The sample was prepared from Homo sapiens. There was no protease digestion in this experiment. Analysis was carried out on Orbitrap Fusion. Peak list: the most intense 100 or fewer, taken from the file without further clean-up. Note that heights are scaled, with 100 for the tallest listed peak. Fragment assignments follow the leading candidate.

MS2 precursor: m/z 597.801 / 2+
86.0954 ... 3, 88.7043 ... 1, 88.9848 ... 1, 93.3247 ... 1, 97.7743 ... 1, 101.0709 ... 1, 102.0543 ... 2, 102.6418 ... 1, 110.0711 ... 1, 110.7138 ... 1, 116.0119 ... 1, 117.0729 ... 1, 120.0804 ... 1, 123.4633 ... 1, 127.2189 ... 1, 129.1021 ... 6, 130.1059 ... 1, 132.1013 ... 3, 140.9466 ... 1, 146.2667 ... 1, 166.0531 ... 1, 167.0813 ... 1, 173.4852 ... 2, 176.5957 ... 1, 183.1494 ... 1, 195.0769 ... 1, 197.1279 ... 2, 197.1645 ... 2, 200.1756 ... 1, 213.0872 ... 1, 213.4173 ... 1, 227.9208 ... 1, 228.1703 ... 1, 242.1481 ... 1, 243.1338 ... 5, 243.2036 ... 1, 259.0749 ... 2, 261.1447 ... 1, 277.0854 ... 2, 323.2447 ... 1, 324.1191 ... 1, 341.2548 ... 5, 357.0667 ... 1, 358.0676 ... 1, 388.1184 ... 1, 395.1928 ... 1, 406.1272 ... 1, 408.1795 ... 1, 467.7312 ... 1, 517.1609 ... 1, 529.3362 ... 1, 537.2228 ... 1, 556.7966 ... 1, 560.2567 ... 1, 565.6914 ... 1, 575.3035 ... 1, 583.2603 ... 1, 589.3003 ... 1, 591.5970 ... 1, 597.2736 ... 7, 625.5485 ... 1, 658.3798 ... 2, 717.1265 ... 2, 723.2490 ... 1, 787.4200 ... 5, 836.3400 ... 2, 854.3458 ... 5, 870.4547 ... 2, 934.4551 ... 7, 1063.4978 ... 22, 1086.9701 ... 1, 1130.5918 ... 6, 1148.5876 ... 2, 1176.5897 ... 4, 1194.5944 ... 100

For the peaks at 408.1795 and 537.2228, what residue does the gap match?
Here the gap is 129.0433, a match for glutamate (E) with its residue mass of 129.0426.

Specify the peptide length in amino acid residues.
A total of 10 residues.

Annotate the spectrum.
132.1013: y1; 261.1447: y2; 408.1795: y3; 537.2228: y4; 854.3458: y7; 228.1703: b2; 341.2548: b3; 529.3362: b5; 658.3798: b6; 787.4200: b7; 934.4551: b8; 467.7312: b8^2; 1063.4978: b9; 243.1338: y2-H2O; 836.3400: y7-H2O; 323.2447: b3-H2O; 870.4547: b8-CH4SO; 200.1756: a2; 1194.5944: precursor; 388.1184: int EEM[Oxidation]-H2O; 406.1272: int EEM[Oxidation]; 86.0954: immonium L/I; 102.0543: immonium E

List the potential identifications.
KVLSTEEM[Oxidation]EL 99%